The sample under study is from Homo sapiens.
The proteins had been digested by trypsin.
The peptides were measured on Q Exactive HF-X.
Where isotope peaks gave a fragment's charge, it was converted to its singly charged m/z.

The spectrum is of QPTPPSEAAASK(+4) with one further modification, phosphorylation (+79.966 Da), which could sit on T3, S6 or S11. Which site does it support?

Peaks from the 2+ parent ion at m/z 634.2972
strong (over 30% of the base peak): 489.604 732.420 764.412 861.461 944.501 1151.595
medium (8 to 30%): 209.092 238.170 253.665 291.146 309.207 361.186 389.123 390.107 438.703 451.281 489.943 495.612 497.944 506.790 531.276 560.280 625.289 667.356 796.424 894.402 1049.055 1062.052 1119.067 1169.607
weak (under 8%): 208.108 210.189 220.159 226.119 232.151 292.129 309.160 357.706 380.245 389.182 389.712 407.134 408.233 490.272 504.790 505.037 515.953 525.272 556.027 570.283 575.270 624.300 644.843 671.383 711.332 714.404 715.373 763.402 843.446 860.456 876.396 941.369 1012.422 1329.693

Evidence: y7 at 667.356, y8 at 764.412 and y9 at 861.461. Fits T3. Does not fit S6. ion(s): y2 at 238.170, y8 at 764.412 and y9 at 861.461 | fits: T3 | does not fit: S11. The answer is T3, corresponding to QPT(ph)PPSEAAASK(+4).

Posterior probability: 99%
Ion assignments:
y2 238.170
y3 309.207
y4 380.245
y5 451.281
y7 667.356
y8 764.412
y9 861.461
b2 226.119
b3 407.134
y2-H2O 220.159
y9-H2O 843.446
y10-H3PO4 944.501
b2-H2O 208.108
b2-NH3 209.092
b3-H3PO4 309.160
b3-H2O 389.123
b3-NH3 390.107
b9-H2O 941.369
b10-H2O 1012.422
parent-H2O^2+ 625.289